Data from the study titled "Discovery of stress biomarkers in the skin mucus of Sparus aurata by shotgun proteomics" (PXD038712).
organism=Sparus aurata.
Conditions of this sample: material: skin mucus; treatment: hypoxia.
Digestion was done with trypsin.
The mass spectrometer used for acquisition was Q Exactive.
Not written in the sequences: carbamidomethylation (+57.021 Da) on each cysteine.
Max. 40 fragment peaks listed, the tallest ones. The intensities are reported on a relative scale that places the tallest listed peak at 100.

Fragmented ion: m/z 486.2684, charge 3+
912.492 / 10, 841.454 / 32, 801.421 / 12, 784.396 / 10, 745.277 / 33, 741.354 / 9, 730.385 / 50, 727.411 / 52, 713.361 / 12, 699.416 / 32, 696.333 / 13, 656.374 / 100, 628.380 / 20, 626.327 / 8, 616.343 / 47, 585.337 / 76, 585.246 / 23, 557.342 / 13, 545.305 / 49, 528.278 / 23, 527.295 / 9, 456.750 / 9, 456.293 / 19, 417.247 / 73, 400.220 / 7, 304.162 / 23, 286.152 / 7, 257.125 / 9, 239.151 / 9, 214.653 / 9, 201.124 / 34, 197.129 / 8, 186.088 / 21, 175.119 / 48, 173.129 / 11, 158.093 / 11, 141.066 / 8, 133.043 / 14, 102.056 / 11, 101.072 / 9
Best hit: VRSLEAANAQLER [0.99]
Elemental formula: C60H105N21O21 | Monoisotopic mass: 1455.7794 Da | Precursor mass error: +2.7 ppm | Protein match: Keratin 97 (LOC115578798, A0A671TRP5) | Residues: 86-98 | Species: Sparus aurata | Neutral mass: 1455.783 Da | Order not fixed by the main ion series: V1-L4
Fragment matches:
ion	m/z
Imm-Q	101.072
Imm-E	102.056
y1-NH3	158.093
int. SL-CO	173.129
y1	175.119
int. AN	186.088
int. SL	201.124
b2-NH3	239.151
int. AAN	257.125
y2-H2O	286.152
y2	304.162
y3-NH3	400.220
y3	417.247
b4	456.293
b9++	456.750
y4-H2O	527.295
y4-NH3	528.278
y4	545.305
a5	557.342
b5	585.337
y5	616.343
a6	628.380
b6	656.374
a7	699.416
y6-NH3	713.361
b7	727.411
y6	730.385
y7-NH3	784.396
y7	801.421
b8	841.454
b9	912.492